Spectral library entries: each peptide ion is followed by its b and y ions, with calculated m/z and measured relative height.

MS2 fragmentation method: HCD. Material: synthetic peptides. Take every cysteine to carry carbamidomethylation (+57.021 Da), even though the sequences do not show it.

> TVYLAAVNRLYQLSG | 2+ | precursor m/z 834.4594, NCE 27
163.071	270	y2
201.123	829	b2
276.155	300	y3
364.187	999	b3
404.214	290	y4
477.271	320	b4
494.782	270	b9++
548.308	260	b5
551.324	120	b10++
567.277	150	y5
619.345	250	b6
632.856	230	b11++
696.885	460	b12++
718.413	90	b7
753.427	220	b13++
796.943	70	b14++
836.462	110	y7
950.505	410	y8
988.557	300	b9
1049.574	440	y9
1101.641	709	b10
1120.611	719	y10
1191.648	839	y11
1264.705	949	b11
1304.732	290	y12
1392.763	769	b12
1467.795	240	y13
1505.848	60	b13

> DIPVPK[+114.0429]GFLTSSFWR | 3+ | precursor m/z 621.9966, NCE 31
175.119	20	y1
229.118	90	b2
326.171	30	b3
361.198	20	y2
392.193	10	y6++
508.267	40	y3
595.299	120	y4
682.331	160	y5
720.375	999	y11++
769.909	60	y12++
783.378	150	y6
818.436	180	y13++
896.462	40	y7
1043.531	10	y8
1100.552	50	y9
1439.743	20	y11

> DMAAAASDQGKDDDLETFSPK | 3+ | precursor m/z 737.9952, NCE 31
147.113	180	y1
244.166	649	y2
247.075	999	b2
318.112	649	b3
331.198	280	y3
389.149	210	b4
460.186	130	b5
478.266	90	y4
531.223	50	b6
579.314	200	y5
647.812	60	y11++
676.322	90	y12++
708.356	180	y6
740.352	130	y13++
797.865	80	y14++
821.440	100	y7
841.381	290	y15++
861.341	40	b9
876.900	390	y16++
912.418	380	y17++
936.467	110	y8
947.937	370	y18++
983.455	440	y19++
1051.494	90	y9
1166.521	210	y10
1294.616	70	y11
1351.638	190	y12

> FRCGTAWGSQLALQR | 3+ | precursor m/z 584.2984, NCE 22
175.119	83	y1
300.695	21	y5++
303.178	125	y2
304.177	21	b2
347.160	62	b6++
364.724	83	y6++
408.240	83	y7++
416.262	354	y3
436.751	62	y8++
440.200	270	b7++
468.711	166	b8++
487.299	999	y4
512.227	146	b9++
529.791	208	y9++
576.256	395	b10++
600.383	770	y5
622.277	21	b5
632.798	333	b11++
668.317	125	b12++
693.314	333	b6
724.859	21	b13++
728.441	291	y6
788.888	21	b14++
815.473	146	y7
872.495	354	y8
879.393	270	b7
936.414	166	b8
1023.447	83	b9
1058.574	42	y9
1151.505	83	b10

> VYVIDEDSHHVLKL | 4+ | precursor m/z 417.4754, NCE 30
132.102	466	y1
260.197	549	y2
263.139	999	b2
305.208	33	y5++
362.207	300	b3
373.281	183	y3
373.737	50	y6++
417.253	766	y7++
435.898	33	y11+++
472.349	67	y4
474.767	200	y8++
539.288	166	y9++
590.318	50	b5
596.801	633	y10++
609.408	117	y5
653.344	400	y11++
702.878	50	y12++
833.499	50	y7
948.526	50	y8
1077.569	33	y9
1192.596	33	y10

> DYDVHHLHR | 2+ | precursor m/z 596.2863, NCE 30
175.119	450	y1
279.098	90	b2
312.178	290	y2
350.194	320	y5++
394.124	410	b3
399.728	480	y6++
425.262	340	y3
457.241	210	y7++
493.193	60	b4
538.773	569	y8++
562.321	999	y4
630.252	170	b5
699.380	669	y5
767.311	210	b6
798.448	80	y6
880.395	170	b7
913.475	190	y7
1017.454	80	b8